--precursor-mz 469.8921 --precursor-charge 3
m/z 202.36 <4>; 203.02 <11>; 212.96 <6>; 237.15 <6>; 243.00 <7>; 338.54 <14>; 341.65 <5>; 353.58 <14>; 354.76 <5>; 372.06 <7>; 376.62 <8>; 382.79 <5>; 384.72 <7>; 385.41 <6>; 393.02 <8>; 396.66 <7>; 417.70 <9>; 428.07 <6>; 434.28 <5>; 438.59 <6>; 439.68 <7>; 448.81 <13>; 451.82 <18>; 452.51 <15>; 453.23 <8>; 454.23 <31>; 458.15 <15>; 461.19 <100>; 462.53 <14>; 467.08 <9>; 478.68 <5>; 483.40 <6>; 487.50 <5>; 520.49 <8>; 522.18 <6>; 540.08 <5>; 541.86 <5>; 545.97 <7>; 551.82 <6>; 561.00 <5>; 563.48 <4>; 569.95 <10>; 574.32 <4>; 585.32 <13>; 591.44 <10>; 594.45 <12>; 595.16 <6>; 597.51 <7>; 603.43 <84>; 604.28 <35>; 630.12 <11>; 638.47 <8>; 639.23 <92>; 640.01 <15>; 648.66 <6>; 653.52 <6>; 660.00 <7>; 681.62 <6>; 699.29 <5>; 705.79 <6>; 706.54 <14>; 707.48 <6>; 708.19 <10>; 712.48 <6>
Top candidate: MAEELKPMDTDK
Posterior probability: 95%
Theoretical neutral mass: 1406.6422 Da
Share of listed intensity explained: 37%
Backbone bonds with an ion: 4 of 11
Source protein: Protein O-GlcNAcase (OGA, O60502)
Species: Homo sapiens
Annotated peaks: 461.19 is b4, 639.23 is y11(2+), 603.43 is y10(2+), 203.02 is b2, 417.70 is y7(2+), 574.32 is b5

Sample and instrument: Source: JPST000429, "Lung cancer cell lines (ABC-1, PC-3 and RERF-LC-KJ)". organism=Homo sapiens. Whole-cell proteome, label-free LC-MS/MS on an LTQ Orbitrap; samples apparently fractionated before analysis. Recorded for this sample: strain: RERF-LC-KJ; material: cells; health: lung adenocarcinoma. The proteins had been digested by trypsin. Which instrument and fragmentation? LTQ Orbitrap and CID. The fragment scans are low resolution (about ±0.5 m/z).